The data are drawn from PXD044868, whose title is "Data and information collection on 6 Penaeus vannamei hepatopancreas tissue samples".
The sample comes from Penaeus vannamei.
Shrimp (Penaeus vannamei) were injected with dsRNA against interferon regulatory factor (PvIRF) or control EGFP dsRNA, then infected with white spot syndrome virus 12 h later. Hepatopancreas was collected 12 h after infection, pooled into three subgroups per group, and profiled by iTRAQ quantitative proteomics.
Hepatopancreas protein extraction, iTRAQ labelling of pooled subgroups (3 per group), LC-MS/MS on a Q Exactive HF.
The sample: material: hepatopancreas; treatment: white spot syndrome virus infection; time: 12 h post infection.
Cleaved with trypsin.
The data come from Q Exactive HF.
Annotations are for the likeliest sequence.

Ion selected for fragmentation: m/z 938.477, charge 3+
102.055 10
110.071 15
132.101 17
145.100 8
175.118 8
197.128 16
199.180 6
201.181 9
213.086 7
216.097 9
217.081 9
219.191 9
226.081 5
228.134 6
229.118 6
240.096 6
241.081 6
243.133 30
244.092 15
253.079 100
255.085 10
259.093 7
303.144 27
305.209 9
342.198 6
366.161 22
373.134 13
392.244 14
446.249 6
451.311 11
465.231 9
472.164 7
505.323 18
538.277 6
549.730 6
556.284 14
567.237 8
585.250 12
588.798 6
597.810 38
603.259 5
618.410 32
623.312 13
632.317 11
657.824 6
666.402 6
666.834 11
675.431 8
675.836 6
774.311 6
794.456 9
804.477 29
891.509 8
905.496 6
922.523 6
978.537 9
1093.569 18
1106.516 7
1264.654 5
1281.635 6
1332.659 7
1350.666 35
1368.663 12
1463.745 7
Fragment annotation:
102.055 → imm(E)
132.101 → y1
243.133 → y2-H2O
342.198 → internal ILD
373.134 → internal NEE
392.244 → b1
505.323 → b2
618.410 → b3
675.431 → b4
804.477 → b5
891.509 → b6
978.537 → b7
1093.569 → b8
1281.635 → b10
1332.659 → y12
1350.666 → b11-H2O
1368.663 → b11
1463.745 → b12-H2O
Sequence: [+304.2054]-SLLGESSDTSSIILDGSETLNEEL
Estimated probability: 99%
Formula: C111[13C]7H197N28[15N]O49; Calculated mass: 2812.4020 Da; Explained intensity: 34%; Bonds covered: 12 of 23; Taxon: Penaeus vannamei; Measured neutral mass: 2812.409 Da; Residues whose order the peaks leave open: T9-S10, I13-E23